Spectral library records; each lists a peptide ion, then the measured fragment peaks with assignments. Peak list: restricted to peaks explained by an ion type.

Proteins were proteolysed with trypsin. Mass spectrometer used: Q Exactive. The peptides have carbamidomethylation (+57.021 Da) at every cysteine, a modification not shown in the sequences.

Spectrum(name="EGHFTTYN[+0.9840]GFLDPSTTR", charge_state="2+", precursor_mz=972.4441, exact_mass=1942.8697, ions=[(561.2993, 1.000, "y(5)"), (993.5006, 0.250, "y(9)"), (324.1301, 0.239, "b(3)"), (1108.5295, 0.179, "y(10)"), (1473.6841, 0.118, "y(13)"), (306.1195, 0.104, "b(3)-H2O"), (1271.5928, 0.104, "y(11)"), (1372.6379, 0.100, "y(12)"), (471.1990, 0.079, "b(4)"), (443.2041, 0.067, "a(4)"), (1620.7577, 0.058, "y(14)"), (285.1351, 0.052, "HF internal"), (544.2750, 0.046, "y(5)-NH3"), (572.2471, 0.044, "b(5)"), (655.2841, 0.040, "b(6)-H2O"), (554.2368, 0.038, "b(5)-H2O"), (453.1858, 0.034, "b(4)-H2O"), (818.3434, 0.034, "b(7)-H2O"), (543.2893, 0.027, "y(5)-H2O"), (257.1400, 0.027, "HF-CO internal"), (175.1191, 0.026, "y(1)"), (1091.4978, 0.013, "y(10)-NH3"), (836.3595, 0.013, "b(7)"), (673.2941, 0.011, "b(6)"), (933.3815, 0.011, "b(8)-H2O")])
Est. probability: 99%

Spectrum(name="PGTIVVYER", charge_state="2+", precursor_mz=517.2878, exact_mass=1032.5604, ions=[(665.3618, 1.000, "y(5)"), (936.5148, 0.716, "y(8)"), (566.2932, 0.534, "y(4)"), (778.4473, 0.358, "y(6)"), (86.0972, 0.341, "L/I immonium"), (879.4949, 0.295, "y(7)"), (155.0815, 0.282, "b(2)"), (256.1292, 0.270, "b(3)"), (175.1191, 0.210, "y(1)"), (467.2255, 0.194, "y(3)"), (238.1186, 0.149, "b(3)-H2O"), (918.5076, 0.136, "y(8)-H2O"), (341.2182, 0.104, "a(4)"), (450.1990, 0.103, "y(3)-NH3"), (187.1442, 0.087, "TI-CO internal"), (127.0869, 0.084, "a(2)"), (72.0809, 0.078, "V immonium"), (369.2133, 0.062, "b(4)"), (351.2029, 0.058, "b(4)-H2O"), (287.1351, 0.048, "y(2)-NH3"), (197.1285, 0.047, "TI-H2O internal"), (254.1498, 0.042, "GTI-H2O internal"), (293.1134, 0.041, "YE internal"), (215.1398, 0.039, "TI internal"), (371.2297, 0.038, "GTIV internal"), (74.0609, 0.038, "T immonium"), (84.0449, 0.034, "E-H2O immonium"), (136.0758, 0.033, "Y immonium"), (159.0768, 0.032, "GT internal"), (304.1618, 0.032, "y(2)"), (549.2672, 0.031, "y(4)-NH3"), (272.1607, 0.026, "GTI internal"), (468.2811, 0.021, "b(5)")])
Est. probability: 99%